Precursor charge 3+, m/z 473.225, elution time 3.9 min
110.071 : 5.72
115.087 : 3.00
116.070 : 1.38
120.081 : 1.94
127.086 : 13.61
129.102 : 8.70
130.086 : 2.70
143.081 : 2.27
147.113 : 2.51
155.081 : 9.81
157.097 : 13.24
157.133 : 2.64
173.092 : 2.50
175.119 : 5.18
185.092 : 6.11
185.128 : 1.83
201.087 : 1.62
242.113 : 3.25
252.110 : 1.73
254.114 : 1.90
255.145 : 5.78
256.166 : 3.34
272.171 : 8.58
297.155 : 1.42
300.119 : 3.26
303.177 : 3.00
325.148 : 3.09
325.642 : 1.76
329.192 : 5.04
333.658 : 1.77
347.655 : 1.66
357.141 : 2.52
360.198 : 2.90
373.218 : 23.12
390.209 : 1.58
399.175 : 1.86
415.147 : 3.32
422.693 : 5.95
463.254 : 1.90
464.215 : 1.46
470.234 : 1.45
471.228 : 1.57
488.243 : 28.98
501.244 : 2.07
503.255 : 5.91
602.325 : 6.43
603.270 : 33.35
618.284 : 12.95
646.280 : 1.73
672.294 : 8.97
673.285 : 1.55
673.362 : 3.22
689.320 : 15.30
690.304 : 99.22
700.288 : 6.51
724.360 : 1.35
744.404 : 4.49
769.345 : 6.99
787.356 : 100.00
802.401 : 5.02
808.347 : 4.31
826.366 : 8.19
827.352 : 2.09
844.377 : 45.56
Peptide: GTHNFHNFTSQK
Match confidence: probable
Lower-ranked matches: nothing close
Calculated monoisotopic mass: 1416.6535 Da; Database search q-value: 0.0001; Measured neutral mass: 1416.653 Da
Peaks accounted for: 110.07 is imm(H), 120.08 is imm(F), 129.10 is y_1-H2O, 130.09 is y_1-NH3, 147.11 is y_1, 173.09 is y_3-NH3 2+, 347.66 is b_6 2+, 463.25 is y_4, 724.36 is y_6, 808.35 is b_7
Likely co-fragmented peptide: VGPSDDTPR (2+), giving 157.10 is b_2, 175.12 is y_1, 272.17 is y_2, 373.22 is y_3, 488.24 is y_4, 603.27 is y_5, 690.30 is y_6, 787.36 is y_7, 844.38 is y_8

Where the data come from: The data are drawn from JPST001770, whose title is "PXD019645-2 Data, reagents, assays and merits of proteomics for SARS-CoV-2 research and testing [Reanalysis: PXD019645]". Protein cleavage by trypsin. Which instrument? Orbitrap Fusion Lumos.